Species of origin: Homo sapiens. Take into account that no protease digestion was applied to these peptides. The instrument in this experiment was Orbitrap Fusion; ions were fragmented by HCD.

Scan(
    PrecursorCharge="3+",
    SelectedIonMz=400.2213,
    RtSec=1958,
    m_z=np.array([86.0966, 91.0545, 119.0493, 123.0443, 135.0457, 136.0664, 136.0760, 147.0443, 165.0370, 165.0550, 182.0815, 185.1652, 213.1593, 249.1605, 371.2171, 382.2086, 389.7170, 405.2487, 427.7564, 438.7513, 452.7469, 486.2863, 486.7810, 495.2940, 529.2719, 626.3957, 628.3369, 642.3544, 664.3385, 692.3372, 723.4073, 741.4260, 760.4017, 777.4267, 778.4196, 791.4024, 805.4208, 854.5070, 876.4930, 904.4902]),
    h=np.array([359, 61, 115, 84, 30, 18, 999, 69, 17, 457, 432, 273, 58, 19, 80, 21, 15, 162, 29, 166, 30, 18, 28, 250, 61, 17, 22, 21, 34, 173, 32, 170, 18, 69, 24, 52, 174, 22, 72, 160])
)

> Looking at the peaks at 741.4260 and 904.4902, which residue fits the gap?
Gap 163.0642: tyrosine (Y), residue mass 163.0633.

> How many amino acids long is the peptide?
The peptide is 9 residues long.

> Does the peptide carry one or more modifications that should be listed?
Negative.

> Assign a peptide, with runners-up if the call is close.
1) LVKREDYLY - almost certain

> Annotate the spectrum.
Imm-Y 136.08
y_1 182.08
Imm-L/I 86.10
a_2 185.17
b_6 741.43
b_7 904.49
b_6(2+) 371.22
a_7 876.49
internal-KRED 529.27
b_2 213.16
b_7(2+) 452.75
b_5 626.40

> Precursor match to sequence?
Calculated m/z 400.2204 implies an error of +2.2 ppm.

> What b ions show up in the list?
b2, b5, b6 and b7.

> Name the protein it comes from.
NADH dehydrogenase [ubiquinone] 1 subunit C2 (NDUFC2, O95298), residues 74 to 82; number of other genes with the same peptide: 1.